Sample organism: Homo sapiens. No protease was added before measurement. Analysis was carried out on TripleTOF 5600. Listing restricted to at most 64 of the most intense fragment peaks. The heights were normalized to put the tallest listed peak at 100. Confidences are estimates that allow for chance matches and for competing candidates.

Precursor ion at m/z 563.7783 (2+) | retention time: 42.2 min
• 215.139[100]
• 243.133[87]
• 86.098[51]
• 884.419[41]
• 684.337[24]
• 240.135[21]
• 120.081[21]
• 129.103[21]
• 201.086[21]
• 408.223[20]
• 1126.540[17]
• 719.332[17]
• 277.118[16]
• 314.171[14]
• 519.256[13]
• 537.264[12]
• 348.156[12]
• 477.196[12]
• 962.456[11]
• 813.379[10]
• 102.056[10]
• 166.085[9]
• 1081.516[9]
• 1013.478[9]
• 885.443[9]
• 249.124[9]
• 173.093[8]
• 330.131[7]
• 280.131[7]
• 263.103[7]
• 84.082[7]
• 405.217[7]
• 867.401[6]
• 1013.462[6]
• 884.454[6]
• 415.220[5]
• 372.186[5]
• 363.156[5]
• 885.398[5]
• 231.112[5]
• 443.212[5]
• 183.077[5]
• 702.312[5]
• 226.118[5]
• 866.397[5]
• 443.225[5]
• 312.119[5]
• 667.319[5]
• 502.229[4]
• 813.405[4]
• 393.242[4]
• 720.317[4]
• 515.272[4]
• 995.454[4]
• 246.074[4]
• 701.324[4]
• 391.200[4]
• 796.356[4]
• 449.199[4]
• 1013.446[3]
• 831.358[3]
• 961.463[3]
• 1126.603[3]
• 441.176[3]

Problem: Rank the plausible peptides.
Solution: LEAEFEKNF
Match probability: 0.99

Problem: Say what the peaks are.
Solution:
y(1)	166.085
y(2)	280.131
y(3)	408.223
y(4)	537.264
y(5)	684.337
y(6)	813.379
y(7)	884.419
y(8)	1013.462
b(2)	243.133
b(3)	314.171
b(4)	443.212
b(6)	719.332
b(8)	961.463
y(2)-NH3	263.103
y(3)-NH3	391.200
y(4)-H2O	519.256
y(5)-NH3	667.319
y(6)-NH3	796.356
y(7)-H2O	866.397
y(7)-NH3	867.401
y(8)-H2O	995.454
b(6)-H2O	701.324
a(2)	215.139
a(4)	415.220
p	1126.540
EA-CO internal	173.093
EA-H2O internal	183.077
EA internal	201.086
EF-CO internal	249.124
EF internal	277.118
EAE-H2O internal	312.119
EAE internal	330.131
AEF internal	348.156
EKN internal	372.186
EAEF internal	477.196
imm K-NH3	84.082
imm L/I	86.098
imm E	102.056
imm F	120.081

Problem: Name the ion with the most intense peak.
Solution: Ion a(2) is the peak at m/z 215.139: the first 2 residues (LE), charge 1+, minus CO.